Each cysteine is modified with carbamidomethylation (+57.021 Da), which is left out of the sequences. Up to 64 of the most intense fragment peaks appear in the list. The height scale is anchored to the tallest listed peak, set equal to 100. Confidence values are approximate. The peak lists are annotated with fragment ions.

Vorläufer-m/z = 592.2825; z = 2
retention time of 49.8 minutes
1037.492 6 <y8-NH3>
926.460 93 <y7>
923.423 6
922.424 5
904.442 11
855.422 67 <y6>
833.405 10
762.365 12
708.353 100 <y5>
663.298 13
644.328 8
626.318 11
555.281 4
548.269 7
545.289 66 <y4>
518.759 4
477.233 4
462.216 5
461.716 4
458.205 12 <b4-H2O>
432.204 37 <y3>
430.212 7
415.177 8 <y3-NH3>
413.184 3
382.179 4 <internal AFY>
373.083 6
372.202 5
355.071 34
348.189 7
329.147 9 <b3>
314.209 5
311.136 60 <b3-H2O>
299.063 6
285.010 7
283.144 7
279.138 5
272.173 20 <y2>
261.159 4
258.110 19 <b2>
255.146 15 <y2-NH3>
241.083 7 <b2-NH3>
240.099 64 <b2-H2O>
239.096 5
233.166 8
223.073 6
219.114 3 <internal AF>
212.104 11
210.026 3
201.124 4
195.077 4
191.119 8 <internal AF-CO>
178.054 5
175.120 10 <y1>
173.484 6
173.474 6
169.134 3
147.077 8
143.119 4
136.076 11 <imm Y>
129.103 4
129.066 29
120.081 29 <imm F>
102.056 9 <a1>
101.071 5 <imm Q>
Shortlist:
#1 EQAFYLCPR (confidence 0.99)
Mods: only the fixed ones; Formula: C53H78N14O15S; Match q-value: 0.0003; Order not fixed by the main ion series: E1-Q2

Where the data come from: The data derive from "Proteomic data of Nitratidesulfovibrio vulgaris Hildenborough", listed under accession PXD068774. Sample origin: Nitratidesulfovibrio vulgaris str. Hildenborough. Sample conditions: strain: Hildenborough DSM 644; material: whole cell pellet; treatment: no sulfamethoxazole; dose: 0 µM; medium: hydrogen, acetate, sulfate; time: day 31, late stationary phase; extract: tryptic digest of crude extract. Peptides were produced with trypsin as the protease. Setup: Orbitrap Fusion, HCD.